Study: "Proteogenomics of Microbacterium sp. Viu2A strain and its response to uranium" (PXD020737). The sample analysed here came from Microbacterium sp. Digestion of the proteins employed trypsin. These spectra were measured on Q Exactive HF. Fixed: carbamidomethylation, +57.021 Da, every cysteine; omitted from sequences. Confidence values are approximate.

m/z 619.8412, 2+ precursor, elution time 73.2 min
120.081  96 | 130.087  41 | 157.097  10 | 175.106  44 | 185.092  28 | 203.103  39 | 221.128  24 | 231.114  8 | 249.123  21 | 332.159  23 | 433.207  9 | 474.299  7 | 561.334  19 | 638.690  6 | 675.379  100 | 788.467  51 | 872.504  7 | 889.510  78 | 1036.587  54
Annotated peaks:
y_4: 474.299
y_5 +S: 561.334
y_6 +N: 675.379
y_7 +L: 788.467
y_8 +T: 889.510
y_9 +F: 1036.587
b_2 +TT: 203.103
b_2-H2O: 185.092
b_3-H2O: 332.159
b_4-H2O: 433.207
a_2: 175.106
internal TF-CO: 221.128
internal TF-H2O: 231.114
internal TF: 249.123
immonium F: 120.081
Ranked matches:
* TTFTLNSSVLR | 0.99
Modified residues: none
Formula: C54H91N15O18
Error: +1.0 ppm
Matched intensity: 90%
Cleavages seen: 6 of 10
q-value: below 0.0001
Precursor neutral mass: 1237.668 Da
Order not shown by the fragments: S8-R11